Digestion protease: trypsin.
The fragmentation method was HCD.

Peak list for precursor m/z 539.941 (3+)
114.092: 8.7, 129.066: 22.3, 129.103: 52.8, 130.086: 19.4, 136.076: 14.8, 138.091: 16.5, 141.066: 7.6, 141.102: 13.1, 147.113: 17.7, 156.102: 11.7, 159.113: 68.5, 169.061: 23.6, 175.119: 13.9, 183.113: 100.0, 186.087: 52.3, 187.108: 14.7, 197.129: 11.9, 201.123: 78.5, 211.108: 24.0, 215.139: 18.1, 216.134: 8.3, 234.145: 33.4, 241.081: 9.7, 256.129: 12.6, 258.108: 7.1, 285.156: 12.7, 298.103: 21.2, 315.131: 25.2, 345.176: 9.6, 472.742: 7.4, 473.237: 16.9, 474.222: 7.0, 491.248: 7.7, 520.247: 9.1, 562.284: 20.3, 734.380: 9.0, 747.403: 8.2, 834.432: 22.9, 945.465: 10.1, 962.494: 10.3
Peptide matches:
1) EVGQEIQSK(+57.02)AQESK - 90%
PTMs: carbamidomethylation on K9 | Theoretical neutral mass: 1616.8006 Da | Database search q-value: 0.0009 | Neutral mass: 1616.801 Da | Residues the ladder does not order: E1-I6, Q11-E12
Assignments: a2 201.123, y1-H2O 129.103, y2 234.145, internal GQE 315.131, b2-H2O 211.108, y7 834.432, y5 562.284, y1-NH3 130.086, y1 147.113, y4-H2O 473.237, internal VGQ 285.156, y8 962.494, y8-NH3 945.465, y3-H2O 345.176, y2-H2O 216.134, y6 747.403, y4 491.248, y8-H2O^2 472.742, y4-NH3 474.222